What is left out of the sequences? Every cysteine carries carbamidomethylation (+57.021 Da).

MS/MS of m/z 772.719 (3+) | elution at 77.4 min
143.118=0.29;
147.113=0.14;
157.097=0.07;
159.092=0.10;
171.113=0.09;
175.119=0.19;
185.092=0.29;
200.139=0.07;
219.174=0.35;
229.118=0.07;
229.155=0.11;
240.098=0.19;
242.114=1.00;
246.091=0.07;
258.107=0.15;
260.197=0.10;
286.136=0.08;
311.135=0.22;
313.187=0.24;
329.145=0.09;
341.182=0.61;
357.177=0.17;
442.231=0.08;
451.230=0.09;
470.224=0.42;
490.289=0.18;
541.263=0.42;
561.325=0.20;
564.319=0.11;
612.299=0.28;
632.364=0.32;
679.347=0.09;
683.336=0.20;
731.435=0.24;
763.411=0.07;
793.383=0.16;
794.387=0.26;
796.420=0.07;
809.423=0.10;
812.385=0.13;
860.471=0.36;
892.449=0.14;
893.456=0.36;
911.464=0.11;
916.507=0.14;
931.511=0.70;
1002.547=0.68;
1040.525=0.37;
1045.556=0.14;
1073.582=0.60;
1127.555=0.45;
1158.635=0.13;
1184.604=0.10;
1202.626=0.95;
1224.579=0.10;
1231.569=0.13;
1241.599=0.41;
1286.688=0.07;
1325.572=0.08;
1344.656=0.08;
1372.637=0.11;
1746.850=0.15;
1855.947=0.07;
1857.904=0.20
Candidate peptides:
1. EQALQEAMEQLEQ[Deamidated]LELERK (fairly high)
Modified residues: deamidation on Q13
Elemental formula: C97H162N26O37S
Theoretical neutral mass: 2315.1315 Da
Bond coverage: 10 of 18
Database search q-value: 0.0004
Protein's organism: Homo sapiens
Order not fixed by the main ion series: E1-Q2, A7-E9, Q13-R18
Annotated peaks:
* 147.113 = y1
* 240.098 = b2-18
* 258.107 = b2
* 311.135 = b3-18
* 329.145 = b3
* 442.231 = b4
* 809.423 = y13^2
* 916.507 = y7
* 1045.556 = y8
* 1158.635 = y9
* 1286.688 = y10
* 1746.850 = y14
* 1857.904 = y15-17

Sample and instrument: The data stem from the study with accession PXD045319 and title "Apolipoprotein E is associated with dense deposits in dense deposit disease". The specimen is from Homo sapiens. Experimental condition: material: laser-microdissected glomeruli (FFPE kidney biopsy); clinical group: dense deposit disease. Digestion enzyme: trypsin.